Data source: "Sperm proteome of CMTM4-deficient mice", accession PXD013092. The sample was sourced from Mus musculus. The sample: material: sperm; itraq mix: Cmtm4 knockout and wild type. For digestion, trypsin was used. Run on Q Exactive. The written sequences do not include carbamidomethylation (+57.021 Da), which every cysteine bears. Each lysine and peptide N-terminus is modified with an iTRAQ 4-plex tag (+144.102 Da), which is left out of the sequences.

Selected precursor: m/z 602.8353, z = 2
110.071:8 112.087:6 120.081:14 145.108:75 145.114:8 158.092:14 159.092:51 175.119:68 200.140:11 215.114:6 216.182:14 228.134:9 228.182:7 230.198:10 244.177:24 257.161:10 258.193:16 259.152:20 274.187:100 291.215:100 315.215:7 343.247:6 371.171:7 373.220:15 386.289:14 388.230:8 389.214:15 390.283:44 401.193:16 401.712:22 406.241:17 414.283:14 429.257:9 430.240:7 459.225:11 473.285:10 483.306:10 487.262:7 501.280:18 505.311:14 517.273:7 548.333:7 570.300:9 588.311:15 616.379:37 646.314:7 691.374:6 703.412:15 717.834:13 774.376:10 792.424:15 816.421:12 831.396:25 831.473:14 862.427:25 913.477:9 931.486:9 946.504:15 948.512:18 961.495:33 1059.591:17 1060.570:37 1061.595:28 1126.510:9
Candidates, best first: {"VVGTVTDDVR": 0.99}
Mods: only the fixed ones
Chemical formula: C48[13C]3H89N14[15N]O18
Calculated monoisotopic mass: 1203.6581 Da
Intensity explained: 34%
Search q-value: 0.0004
Species: Mus musculus
Neutral mass: 1203.656 Da
Fragment matches: 112.087 imm. R-NH3; 145.108 cleaved tag; 158.092 y1-NH3; 175.119 y1; 216.182 a1; 244.177 b1; 257.161 y2-NH3; 274.187 y2; 343.247 b2; 389.214 y3; 483.306 b4-H2O; 862.427 y8; 913.477 b8-H2O; 931.486 b8; 961.495 y9